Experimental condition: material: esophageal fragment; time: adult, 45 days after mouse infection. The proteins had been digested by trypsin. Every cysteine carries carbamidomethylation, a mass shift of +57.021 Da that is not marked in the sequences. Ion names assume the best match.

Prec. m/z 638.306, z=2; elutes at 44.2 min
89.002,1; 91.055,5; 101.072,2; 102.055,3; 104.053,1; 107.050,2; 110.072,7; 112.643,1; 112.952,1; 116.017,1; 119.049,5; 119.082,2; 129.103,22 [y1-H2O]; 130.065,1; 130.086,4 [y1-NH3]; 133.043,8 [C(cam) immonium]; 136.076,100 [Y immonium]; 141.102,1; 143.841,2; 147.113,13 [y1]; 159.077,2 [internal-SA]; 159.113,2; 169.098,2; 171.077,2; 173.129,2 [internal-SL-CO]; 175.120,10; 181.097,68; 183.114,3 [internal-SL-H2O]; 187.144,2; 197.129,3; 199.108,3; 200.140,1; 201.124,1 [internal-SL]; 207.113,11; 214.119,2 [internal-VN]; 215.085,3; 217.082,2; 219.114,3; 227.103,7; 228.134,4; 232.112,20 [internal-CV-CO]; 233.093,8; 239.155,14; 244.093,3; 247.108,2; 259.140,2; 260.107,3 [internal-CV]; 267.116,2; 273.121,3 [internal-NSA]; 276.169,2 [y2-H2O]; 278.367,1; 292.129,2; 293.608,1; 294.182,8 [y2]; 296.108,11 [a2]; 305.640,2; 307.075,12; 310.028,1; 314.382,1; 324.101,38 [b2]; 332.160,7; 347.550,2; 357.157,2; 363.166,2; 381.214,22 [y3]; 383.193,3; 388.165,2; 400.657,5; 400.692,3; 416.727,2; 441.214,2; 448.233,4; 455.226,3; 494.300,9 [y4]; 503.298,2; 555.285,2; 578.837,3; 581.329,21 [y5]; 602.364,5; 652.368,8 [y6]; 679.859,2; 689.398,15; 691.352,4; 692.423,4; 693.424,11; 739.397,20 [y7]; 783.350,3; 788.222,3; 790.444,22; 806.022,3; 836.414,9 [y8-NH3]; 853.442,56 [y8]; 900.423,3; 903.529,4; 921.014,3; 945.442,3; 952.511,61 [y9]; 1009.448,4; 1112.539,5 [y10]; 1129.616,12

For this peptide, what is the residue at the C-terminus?
K, lysine.

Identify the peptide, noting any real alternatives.
YCVNSASLSFK
Reliability: 0.99
Also possible: none in contention

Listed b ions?
b2.